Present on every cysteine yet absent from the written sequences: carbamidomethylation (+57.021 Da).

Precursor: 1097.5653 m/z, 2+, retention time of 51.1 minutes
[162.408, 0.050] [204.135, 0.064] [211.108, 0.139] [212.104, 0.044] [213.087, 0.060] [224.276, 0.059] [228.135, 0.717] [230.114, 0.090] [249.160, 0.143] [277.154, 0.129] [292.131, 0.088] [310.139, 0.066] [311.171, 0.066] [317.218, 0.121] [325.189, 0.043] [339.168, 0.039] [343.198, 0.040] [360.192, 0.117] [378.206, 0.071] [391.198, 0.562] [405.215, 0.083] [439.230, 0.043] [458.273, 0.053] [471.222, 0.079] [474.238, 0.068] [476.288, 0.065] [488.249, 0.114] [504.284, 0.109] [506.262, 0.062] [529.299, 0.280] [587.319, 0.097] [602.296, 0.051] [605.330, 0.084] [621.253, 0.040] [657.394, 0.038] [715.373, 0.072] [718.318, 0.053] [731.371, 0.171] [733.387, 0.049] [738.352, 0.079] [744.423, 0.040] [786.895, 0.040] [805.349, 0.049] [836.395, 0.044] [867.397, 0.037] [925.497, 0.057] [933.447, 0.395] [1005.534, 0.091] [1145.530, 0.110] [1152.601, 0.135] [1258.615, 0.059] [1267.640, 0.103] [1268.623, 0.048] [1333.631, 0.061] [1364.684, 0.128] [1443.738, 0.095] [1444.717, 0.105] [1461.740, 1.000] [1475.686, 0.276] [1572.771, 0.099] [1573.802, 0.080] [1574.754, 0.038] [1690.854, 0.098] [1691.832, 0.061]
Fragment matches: 204.135 (y2), 317.218 (y3), 529.299 (y5), 657.394 (y6), 744.423 (y7), 1005.534 (y10), 1152.601 (y11), 1267.640 (y12), 1364.684 (y13), 1461.740 (y14), 731.371 (y14^2+), 1690.854 (y16), 228.135 (b2), 391.198 (b3), 504.284 (b4), 605.330 (b5), 733.387 (b6), 1443.738 (y14-18), 1444.717 (y14-17), 1572.771 (y15-17), 786.895 (y15-17^2+), 211.108 (b2-17), 587.319 (b5-18), 715.373 (b6-18), 476.288 (a4), 212.104 (internal TQ-18), 213.087 (internal PD), 230.114 (internal TQ), 249.160 (internal YL-28), 277.154 (internal YL), 292.131 (internal QY), 310.139 (internal PPD), 325.189 (internal LTQ-18), 343.198 (internal LTQ), 405.215 (internal QYL), 506.262 (internal QYLT)
Peptide candidates:
- VQYLTQPPDFGGFSKPDLGK [99%]
Modifications: none; Chemical formula: C102H152N24O30; Precursor mass error: +2.5 ppm; Matched intensity: 70%; Protein match: BMP family ABC transporter substrate-binding protein (OGH68_22815, A0ABY6IAH3); Location: 200-219; Taxon: Streptomyces peucetius; Neutral mass: 2193.116 Da
Further peaks fit a co-eluting peptide: GGEVDYVPPAEVDYMDVSPR [z=2] - 458.273 (y4), 621.253 (b6), 1475.686 (y13), 1574.754 (y14)

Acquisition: Sample species: Streptomyces peucetius subsp. caesius. Proteins were subjected to digestion with trypsin. Fragmentation was carried out by HCD, with Q Exactive HF as the instrument.